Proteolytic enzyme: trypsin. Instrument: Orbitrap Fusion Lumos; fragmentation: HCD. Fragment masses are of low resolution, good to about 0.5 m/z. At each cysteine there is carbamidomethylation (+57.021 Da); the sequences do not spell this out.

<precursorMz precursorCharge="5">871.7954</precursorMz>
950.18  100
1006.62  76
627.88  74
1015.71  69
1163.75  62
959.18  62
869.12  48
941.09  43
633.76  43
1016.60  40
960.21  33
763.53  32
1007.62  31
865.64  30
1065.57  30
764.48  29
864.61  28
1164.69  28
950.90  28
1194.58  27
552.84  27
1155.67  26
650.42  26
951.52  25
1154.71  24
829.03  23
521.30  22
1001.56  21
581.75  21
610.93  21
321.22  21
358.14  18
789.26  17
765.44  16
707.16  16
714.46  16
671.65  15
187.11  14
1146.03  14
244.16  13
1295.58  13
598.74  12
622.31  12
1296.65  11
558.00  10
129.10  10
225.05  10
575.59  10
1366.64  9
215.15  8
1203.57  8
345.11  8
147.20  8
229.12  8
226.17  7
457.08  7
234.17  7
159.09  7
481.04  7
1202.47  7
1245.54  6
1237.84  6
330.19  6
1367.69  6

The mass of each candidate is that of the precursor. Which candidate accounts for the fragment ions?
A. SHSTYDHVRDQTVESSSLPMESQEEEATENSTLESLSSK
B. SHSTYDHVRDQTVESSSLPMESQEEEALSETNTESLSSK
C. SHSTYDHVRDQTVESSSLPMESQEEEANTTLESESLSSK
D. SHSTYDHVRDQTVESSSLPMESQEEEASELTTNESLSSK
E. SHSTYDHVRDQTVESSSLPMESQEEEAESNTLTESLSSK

SHSTYDHVRDQTVESSSLPMESQEEEATENSTLESLSSK (A). A count of matched b and y ions gives 23 for A, 20 for B, 18 for C, 20 for D and 21 for E.

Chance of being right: 0.99
Peaks accounted for: b18²⁺ 1015.71, y21²⁺ 1163.75, b17²⁺ 959.18, y7 763.53, y10 1065.57, y8 864.61, y11 1194.58, y6 650.42, y9 951.52, y21-H2O²⁺ 1154.71, y5 521.30, y3 321.22, b12²⁺ 714.46, y12 1295.58, y12 isotope 1296.65, y1-H2O 129.10, b2 225.05, y1 147.20, y2 234.17, b22²⁺ 1237.84